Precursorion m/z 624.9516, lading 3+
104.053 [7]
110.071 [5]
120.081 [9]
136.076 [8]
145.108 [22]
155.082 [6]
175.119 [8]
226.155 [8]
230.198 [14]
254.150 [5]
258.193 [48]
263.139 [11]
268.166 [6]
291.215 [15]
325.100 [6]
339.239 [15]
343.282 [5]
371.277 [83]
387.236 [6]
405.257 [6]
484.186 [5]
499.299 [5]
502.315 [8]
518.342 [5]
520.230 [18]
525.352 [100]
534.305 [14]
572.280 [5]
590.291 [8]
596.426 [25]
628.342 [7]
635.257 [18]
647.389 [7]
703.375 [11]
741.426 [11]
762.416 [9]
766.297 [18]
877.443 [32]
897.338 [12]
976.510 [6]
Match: [iTRAQ4plex]-IEFLDDVMMDAC[Carbamidomethyl]NR
Estimated confidence: 0.99
PTMs: an iTRAQ 4-plex tag on the N-terminus and carbamidomethylation on C12; Formula: C75[13C]3H125N20[15N]O26S3; Theoretical neutral mass: 1871.8338 Da; Precursor error: -0.4 ppm; Explained intensity: 40%; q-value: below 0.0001; Taxon: Mus musculus; Precursor neutral mass: 1871.833 Da; Order not fixed by the main ion series: A11-N13
Annotation:
175.119 y1
520.230 y4
635.257 y5
766.297 y6
897.338 y7
258.193 b1
387.236 b2
534.305 b3
647.389 b4
762.416 b5
877.443 b6
976.510 b7
230.198 a1
104.053 immonium M
120.081 immonium F
145.108 intact tag

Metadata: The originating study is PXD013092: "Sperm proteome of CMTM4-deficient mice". Sample: Mus musculus. Sample details: material: sperm; itraq mix: Cmtm4 knockout and wild type. Proteolysis was carried out with trypsin. The measurements were made on Q Exactive.